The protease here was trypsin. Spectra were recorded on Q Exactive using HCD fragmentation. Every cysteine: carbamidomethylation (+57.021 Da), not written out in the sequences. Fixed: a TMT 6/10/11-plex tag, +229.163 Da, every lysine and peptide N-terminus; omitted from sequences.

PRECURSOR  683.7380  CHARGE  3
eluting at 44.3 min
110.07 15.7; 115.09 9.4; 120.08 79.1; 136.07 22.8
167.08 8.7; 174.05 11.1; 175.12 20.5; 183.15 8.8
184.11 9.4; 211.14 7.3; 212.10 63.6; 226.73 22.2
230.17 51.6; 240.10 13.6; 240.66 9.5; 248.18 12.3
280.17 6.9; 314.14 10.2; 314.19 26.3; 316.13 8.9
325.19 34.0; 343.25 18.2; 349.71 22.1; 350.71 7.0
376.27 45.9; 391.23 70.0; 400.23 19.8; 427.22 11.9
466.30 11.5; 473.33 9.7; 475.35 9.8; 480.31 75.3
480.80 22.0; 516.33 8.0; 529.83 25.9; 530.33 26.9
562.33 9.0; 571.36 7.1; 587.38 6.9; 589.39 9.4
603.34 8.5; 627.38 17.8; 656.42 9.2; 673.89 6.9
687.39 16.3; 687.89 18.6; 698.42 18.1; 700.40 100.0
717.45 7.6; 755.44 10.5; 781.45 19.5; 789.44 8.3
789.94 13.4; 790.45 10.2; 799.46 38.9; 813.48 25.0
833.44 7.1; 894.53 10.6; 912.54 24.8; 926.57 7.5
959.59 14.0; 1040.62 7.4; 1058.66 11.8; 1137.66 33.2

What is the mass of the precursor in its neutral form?
Take the m/z, subtract 1.00728, multiply what remains by 3, and you get 2048.192 Da.

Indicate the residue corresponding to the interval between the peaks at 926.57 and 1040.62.
It works out to 114.05, which fits asparagine (N) (residue mass 114.04).

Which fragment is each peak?
immonium H at 110.07; immonium F at 120.08; y1 at 175.12; internal LP-CO at 183.15; internal PN-CO at 184.11; internal LP at 211.14; internal PN at 212.10; cleaved tag at 230.17; b2 2+ at 240.66; internal PSE at 314.14; b3 2+ at 314.19; internal LPN at 325.19; b1 at 343.25; b4 2+ at 349.71; y6 2+ at 350.71; b5-H2O 2+ at 391.23; b5 2+ at 400.23; internal IPSE at 427.22; b2 at 480.31; b8 2+ at 562.33; y5 at 603.34; b3 at 627.38; b4 at 698.42; y6 at 700.40; b5-H2O at 781.45; b5 at 799.46; y7 at 813.48; b6-H2O at 894.53; b6 at 912.54; y8 at 926.57; y9 at 1040.62; y10 at 1137.66

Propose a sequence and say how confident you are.
IHFATLPNIIPSELVR, probability 0.99

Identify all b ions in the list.
b1, b2, b3, b4, b5, b6 and b8.

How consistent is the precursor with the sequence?
m/z calculated: 683.7401. Resulting error: -3.1 ppm.